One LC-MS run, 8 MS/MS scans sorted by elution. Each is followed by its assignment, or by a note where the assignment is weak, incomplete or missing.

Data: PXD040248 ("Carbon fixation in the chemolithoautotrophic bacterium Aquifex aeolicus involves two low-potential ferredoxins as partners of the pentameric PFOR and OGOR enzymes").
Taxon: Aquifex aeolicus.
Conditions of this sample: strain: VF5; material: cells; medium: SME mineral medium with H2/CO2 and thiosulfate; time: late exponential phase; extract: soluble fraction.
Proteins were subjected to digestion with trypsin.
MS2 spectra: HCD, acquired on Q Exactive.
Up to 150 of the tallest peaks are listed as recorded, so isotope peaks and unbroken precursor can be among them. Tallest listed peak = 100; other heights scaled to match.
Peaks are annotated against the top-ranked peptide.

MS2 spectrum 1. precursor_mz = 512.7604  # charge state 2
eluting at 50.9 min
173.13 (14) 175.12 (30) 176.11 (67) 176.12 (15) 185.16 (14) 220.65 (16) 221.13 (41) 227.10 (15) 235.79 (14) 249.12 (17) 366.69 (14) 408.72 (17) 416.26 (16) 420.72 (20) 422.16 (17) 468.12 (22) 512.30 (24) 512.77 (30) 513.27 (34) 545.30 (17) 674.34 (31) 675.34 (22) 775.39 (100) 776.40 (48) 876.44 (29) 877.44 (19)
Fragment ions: 175.12 is y1 | 416.26 is y3 | 545.30 is y4 | 674.34 is y5 | 775.39 is y6 | 876.44 is y7 | 249.12 is b2 | 221.13 is a2 | 675.34 is y5 13C | 776.40 is y6 13C | 877.44 is y7 13C
Suggested sequence: FTTEELQR as its M+1 isotope (99%)
Chemical formula: C44H70N12O16
Calculated mass: 1022.5033 Da

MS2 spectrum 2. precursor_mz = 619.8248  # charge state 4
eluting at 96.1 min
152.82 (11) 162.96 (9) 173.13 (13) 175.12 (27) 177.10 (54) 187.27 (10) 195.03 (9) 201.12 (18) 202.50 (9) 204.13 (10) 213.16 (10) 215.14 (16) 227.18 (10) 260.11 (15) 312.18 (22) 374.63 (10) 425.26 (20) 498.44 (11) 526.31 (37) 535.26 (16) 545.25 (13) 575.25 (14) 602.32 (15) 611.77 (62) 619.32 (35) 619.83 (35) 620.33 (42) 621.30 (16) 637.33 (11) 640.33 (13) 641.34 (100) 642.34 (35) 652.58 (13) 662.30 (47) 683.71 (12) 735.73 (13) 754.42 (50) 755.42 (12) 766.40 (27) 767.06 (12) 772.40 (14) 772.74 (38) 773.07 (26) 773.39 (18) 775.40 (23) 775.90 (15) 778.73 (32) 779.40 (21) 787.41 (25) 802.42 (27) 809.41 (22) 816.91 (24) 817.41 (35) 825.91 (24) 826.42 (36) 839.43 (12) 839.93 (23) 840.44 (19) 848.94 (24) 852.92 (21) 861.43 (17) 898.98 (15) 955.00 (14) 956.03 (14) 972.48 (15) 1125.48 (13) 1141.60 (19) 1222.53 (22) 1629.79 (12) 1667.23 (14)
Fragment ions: 175.12 is y1 | 312.18 is y2 | 425.26 is y3 | 526.31 is y4 | 641.34 is y5 | 754.42 is y6 | 1141.60 is y10 | 848.94 is y15^2 | 779.40 is b8 | 775.40 is b15^2 | 825.91 is b16^2 | 861.43 is b17^2 | 816.91 is b16-H2O^2 | 852.92 is b17-NH3^2 | 213.16 is internal-LV | 215.14 is internal-TL | 642.34 is y5 13C | 755.42 is y6 13C | 775.90 is b15^2 13C | 817.41 is b16-H2O^2 13C
Suggested sequence: AAETGHLVFGTLHTNTAIDTIHR as its M+1 isotope (99%)
Chemical formula: C108H171N33O34
Calculated mass: 2474.2666 Da

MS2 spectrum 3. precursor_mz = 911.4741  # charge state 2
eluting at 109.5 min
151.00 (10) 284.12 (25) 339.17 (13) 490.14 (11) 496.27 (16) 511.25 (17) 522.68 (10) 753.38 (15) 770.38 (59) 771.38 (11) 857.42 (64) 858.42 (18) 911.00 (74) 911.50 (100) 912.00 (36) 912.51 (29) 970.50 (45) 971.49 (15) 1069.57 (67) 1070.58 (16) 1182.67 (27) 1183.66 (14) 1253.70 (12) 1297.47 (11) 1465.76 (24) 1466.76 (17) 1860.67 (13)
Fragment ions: 770.38 is y7 | 857.42 is y8 | 970.50 is y9 | 1069.57 is y10 | 1182.67 is y11 | 1253.70 is y12 | 1465.76 is y14 | 753.38 is b7 | 339.17 is b3-H2O | 284.12 is internal-PDA | 771.38 is y7 13C | 1070.58 is y10 13C | 1466.76 is y14 13C
Suggested sequence: EINPDAIVISPGPC[+71.0371]TPK (35%)

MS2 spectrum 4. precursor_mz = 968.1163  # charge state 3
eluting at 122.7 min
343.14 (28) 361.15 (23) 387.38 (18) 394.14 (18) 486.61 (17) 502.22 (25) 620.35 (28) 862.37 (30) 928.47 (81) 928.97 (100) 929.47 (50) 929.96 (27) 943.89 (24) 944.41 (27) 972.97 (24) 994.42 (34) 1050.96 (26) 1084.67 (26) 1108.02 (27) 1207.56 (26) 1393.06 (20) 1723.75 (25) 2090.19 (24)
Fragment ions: 862.37 is y15^2 | 943.89 is y16^2 | 994.42 is y17^2 | 1050.96 is y18^2 | 361.15 is b3 | 343.14 is b3-H2O
Suggested sequence: LSC[+57.0215]INTLLTYPSGC[+71.0371]HATC[+57.0215]AYC[+57.0215]GLQK (30%)

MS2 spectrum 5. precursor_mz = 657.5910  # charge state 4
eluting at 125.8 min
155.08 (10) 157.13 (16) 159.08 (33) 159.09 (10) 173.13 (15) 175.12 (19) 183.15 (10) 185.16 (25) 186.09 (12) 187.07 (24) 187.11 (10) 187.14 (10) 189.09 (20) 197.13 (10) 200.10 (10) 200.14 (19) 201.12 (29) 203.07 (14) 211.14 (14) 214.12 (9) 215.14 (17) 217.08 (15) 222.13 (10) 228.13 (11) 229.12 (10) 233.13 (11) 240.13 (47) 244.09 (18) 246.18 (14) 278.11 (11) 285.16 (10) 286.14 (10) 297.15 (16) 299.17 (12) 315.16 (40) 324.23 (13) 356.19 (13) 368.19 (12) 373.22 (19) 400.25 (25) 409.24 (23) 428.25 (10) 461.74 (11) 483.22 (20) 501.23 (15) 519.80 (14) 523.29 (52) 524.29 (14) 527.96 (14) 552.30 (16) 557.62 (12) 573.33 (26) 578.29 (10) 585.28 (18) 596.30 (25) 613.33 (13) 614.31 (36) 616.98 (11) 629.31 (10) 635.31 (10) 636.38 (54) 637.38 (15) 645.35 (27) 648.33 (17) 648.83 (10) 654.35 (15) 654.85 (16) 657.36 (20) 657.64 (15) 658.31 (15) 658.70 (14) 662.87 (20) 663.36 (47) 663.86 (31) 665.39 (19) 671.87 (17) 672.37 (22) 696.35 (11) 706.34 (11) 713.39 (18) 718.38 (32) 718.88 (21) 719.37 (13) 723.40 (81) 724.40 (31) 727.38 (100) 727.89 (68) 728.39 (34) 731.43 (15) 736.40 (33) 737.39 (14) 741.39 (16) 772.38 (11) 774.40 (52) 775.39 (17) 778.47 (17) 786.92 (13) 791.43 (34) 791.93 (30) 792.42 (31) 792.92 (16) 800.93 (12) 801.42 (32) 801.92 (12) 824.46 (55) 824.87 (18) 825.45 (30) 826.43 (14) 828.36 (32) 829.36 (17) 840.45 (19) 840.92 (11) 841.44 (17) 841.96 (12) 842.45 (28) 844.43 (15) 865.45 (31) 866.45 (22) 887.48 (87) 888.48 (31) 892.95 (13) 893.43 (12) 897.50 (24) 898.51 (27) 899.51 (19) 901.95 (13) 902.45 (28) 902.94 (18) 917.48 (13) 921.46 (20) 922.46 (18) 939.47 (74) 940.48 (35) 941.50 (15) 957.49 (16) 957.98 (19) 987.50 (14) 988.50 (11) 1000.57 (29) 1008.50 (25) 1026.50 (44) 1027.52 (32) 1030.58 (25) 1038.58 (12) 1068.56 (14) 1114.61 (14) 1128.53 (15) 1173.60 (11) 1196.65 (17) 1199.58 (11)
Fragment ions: 246.18 is y2 | 409.24 is y3 | 523.29 is y4 | 636.38 is y5 | 723.40 is y6 | 824.46 is y7 | 939.47 is y8 | 1026.50 is y9 | 892.95 is y15^2 | 957.49 is y16^2 | 315.16 is b3 | 501.23 is b5 | 614.31 is b6 | 713.39 is b7 | 663.36 is b12^2 | 727.38 is b13^2 | 800.93 is b14^2 | 844.43 is b15^2 | 901.95 is b16^2 | 635.31 is b17^3 | 921.46 is y8-H2O | 461.74 is y8-NH3^2 | 1008.50 is y9-H2O | 578.29 is y10-H2O^2 | 240.13 is b2-H2O | 297.15 is b3-H2O | 368.19 is b4-H2O | 483.22 is b5-H2O | 596.30 is b6-H2O | 696.35 is b7-NH3 | 654.35 is b12-H2O^2 | 654.85 is b12-NH3^2 | 718.38 is b13-H2O^2 | 893.43 is b16-NH3^2 | 159.08 is internal-AD-CO | 173.13 is internal-SL-CO | 187.07 is internal-AD | 189.09 is internal-TS | 200.14 is internal-LN-CO | 201.12 is internal-SL | 203.07 is internal-SD | 217.08 is internal-DT | 228.13 is internal-LN | 229.12 is internal-DI | 244.09 is internal-DQ | 278.11 is internal-NY | 524.29 is y4 13C | 637.38 is y5 13C | 663.86 is b12^2 13C | 718.88 is b13-H2O^2 13C | 724.40 is y6 13C | 727.89 is b13^2 13C | 728.39 is b13^2 13C2 | 801.42 is b14^2 13C | 801.92 is b14^2 13C2 | 902.45 is b16^2 13C | 922.46 is y8-H2O 13C | 940.48 is y8 13C | 957.98 is y16^2 13C | 1027.52 is y9 13C
Suggested sequence: EKGADIVELRVDQFSDTSLNYVK as its M+1 isotope (99%)
Chemical formula: C115H184N30O40
Calculated mass: 2625.3286 Da

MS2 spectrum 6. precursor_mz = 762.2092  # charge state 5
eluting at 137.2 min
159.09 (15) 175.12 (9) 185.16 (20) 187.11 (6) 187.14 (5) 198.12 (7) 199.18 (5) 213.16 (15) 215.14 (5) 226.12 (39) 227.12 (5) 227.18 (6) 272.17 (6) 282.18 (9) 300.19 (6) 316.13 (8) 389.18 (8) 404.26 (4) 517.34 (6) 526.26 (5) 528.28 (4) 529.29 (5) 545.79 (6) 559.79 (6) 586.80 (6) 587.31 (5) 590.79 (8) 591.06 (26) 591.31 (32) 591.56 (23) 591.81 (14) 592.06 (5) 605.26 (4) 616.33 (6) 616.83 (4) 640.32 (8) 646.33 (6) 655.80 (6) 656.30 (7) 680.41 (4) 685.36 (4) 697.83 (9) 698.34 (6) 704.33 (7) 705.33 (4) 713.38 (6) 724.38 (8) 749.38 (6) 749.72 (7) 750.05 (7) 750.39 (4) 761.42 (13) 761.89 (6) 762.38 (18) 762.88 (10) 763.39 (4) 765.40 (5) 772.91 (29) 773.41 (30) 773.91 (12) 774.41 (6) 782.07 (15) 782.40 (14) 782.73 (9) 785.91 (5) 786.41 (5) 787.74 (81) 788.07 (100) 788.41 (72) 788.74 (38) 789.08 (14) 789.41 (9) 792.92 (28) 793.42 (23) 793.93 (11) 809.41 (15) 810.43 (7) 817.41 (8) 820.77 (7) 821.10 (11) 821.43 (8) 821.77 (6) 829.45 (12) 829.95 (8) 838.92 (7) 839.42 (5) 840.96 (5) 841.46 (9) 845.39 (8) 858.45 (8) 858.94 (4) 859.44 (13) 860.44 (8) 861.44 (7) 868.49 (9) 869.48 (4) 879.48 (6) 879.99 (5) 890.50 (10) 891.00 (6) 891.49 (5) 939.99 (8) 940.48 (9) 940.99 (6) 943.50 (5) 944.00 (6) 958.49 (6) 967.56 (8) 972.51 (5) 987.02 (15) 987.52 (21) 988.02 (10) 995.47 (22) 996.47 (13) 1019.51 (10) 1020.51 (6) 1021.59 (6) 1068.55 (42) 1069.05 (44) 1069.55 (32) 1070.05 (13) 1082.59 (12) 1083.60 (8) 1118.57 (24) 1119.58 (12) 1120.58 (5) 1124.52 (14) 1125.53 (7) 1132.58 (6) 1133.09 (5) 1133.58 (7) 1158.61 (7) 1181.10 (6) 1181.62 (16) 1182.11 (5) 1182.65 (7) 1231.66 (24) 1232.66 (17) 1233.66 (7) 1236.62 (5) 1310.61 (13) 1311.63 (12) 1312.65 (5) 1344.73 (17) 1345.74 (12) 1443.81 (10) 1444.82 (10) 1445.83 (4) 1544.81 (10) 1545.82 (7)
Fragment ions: 175.12 is y1 | 404.26 is y3 | 517.34 is y4 | 680.41 is y5 | 868.49 is y7 | 967.56 is y8 | 1082.59 is y9 | 724.38 is y12^2 | 1544.81 is y13 | 772.91 is y13^2 | 829.45 is y14^2 | 943.50 is y16^2 | 987.02 is y17^2 | 1068.55 is y18^2 | 1132.58 is y19^2 | 1181.10 is y20^2 | 787.74 is y20^3 | 820.77 is y21^3 | 858.45 is y22^3 | 1019.51 is b9 | 1118.57 is b10 | 559.79 is b10^2 | 1231.66 is b11 | 616.33 is b11^2 | 1344.73 is b12 | 1443.81 is b13 | 389.18 is internal-PQY | 605.26 is internal-PQYSE | 704.33 is internal-PQYSEV | 616.83 is b11^2 13C | 705.33 is internal-PQYSEV 13C | 773.41 is y13^2 13C | 773.91 is y13^2 13C2 | 774.41 is y13^2 13C3 | 788.07 is y20^3 13C | 788.41 is y20^3 13C2 | 788.74 is y20^3 13C3 | 821.10 is y21^3 13C | 821.43 is y21^3 13C2 | 821.77 is y21^3 13C3 | 829.95 is y14^2 13C | 944.00 is y16^2 13C | 987.52 is y17^2 13C | 988.02 is y17^2 13C2 | 1020.51 is b9 13C | 1069.05 is y18^2 13C | 1069.55 is y18^2 13C2 | 1070.05 is y18^2 13C3 | 1083.60 is y9 13C | 1119.58 is b10 13C | 1120.58 is b10 13C2 | 1133.09 is y19^2 13C | 1232.66 is b11 13C | 1233.66 is b11 13C2 | 1345.74 is b12 13C | 1444.82 is b13 13C | 1445.83 is b13 13C2 | 1545.82 is y13 13C
Suggested sequence: IKEGLTFDDVLLVPQYSEVLPHEVDVSTYLTKR as its M+3 isotope (99%)
Chemical formula: C174H275N41O54
Calculated mass: 3803.0033 Da

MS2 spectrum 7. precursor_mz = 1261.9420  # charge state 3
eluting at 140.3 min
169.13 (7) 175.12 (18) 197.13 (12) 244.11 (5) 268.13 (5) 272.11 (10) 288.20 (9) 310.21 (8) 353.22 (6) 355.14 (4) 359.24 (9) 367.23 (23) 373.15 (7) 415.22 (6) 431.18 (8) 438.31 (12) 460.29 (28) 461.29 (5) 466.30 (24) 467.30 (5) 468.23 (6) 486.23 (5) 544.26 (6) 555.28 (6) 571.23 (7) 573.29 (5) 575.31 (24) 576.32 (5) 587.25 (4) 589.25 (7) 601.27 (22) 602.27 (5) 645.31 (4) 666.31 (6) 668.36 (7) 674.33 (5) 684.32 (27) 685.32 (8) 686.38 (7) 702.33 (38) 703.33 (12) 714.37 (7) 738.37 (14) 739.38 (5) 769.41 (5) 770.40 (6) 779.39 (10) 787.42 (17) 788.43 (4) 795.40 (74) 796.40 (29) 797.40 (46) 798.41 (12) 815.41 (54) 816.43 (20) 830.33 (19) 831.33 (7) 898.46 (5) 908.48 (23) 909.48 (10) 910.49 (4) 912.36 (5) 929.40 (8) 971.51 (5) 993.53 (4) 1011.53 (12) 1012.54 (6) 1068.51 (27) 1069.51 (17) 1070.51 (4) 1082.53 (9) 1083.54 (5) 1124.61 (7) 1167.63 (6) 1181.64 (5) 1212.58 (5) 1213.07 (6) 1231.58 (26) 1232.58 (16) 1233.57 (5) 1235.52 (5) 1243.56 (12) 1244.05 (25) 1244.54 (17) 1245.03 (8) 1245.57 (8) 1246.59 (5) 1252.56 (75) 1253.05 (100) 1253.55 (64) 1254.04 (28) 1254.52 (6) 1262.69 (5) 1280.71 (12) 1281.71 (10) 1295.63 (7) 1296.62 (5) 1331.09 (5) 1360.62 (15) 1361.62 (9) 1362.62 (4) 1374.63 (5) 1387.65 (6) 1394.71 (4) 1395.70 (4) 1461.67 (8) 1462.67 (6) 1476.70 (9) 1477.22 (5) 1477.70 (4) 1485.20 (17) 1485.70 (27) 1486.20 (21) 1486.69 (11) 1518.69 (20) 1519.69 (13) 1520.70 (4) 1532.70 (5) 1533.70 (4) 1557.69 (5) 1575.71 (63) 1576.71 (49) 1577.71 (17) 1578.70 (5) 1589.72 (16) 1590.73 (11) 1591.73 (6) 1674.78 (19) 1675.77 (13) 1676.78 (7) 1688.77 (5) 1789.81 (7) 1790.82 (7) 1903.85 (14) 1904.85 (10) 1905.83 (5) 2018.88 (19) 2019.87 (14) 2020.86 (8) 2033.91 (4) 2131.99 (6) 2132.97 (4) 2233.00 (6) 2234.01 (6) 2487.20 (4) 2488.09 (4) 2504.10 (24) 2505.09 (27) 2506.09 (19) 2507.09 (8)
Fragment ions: none
Suggested sequence: none found

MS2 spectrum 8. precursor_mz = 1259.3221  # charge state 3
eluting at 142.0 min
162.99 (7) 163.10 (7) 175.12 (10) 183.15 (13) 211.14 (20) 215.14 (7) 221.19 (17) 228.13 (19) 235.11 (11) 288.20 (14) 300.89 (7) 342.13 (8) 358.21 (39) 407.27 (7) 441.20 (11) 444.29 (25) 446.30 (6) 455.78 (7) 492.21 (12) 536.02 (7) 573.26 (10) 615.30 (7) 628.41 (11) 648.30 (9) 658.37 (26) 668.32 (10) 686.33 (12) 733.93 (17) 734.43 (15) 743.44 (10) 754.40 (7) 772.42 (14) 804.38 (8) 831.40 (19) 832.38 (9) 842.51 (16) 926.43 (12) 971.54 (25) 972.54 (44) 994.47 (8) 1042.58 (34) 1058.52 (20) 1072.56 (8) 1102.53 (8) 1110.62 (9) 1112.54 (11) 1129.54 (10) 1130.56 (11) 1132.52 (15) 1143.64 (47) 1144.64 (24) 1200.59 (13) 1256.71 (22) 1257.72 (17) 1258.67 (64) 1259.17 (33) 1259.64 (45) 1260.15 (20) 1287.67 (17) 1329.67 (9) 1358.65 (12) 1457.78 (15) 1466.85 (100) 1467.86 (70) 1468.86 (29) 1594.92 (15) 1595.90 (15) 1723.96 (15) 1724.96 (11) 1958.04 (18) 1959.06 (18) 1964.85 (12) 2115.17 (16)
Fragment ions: 175.12 is y1 | 288.20 is y2 | 444.29 is y4 | 628.41 is y6 | 743.44 is y7 | 842.51 is y8 | 971.54 is y9 | 1042.58 is y10 | 1143.64 is y11 | 1256.71 is y12 | 1466.85 is y14 | 733.93 is y14^2 | 1594.92 is y15 | 1723.96 is y16 | 1958.04 is y18 | 228.13 is b2 | 668.32 is b6 | 831.40 is b7 | 1058.52 is b9 | 1129.54 is b10 | 1200.59 is b11 | 1112.54 is b10-NH3 | 183.15 is internal-PI-CO | 211.14 is internal-PI | 215.14 is internal-LT | 235.11 is internal-SF | 342.13 is internal-PDE | 441.20 is internal-PDEV | 492.21 is internal-SFEQ | 734.43 is y14^2 13C | 972.54 is y9 13C | 1144.64 is y11 13C | 1257.72 is y12 13C | 1467.86 is y14 13C | 1468.86 is y14 13C2 | 1724.96 is y16 13C
Suggested sequence: VQPDEVYNLAAQSFVGVSFEQPILTAEVDAIGVLR as its M+1 isotope (90%) / VQPDEVYNLAAQ[+0.9840]SFVGVSFEQPILTAEVDAIGVLR (10%)
Chemical formula: C171H268N42O54
Calculated mass: 3773.9516 Da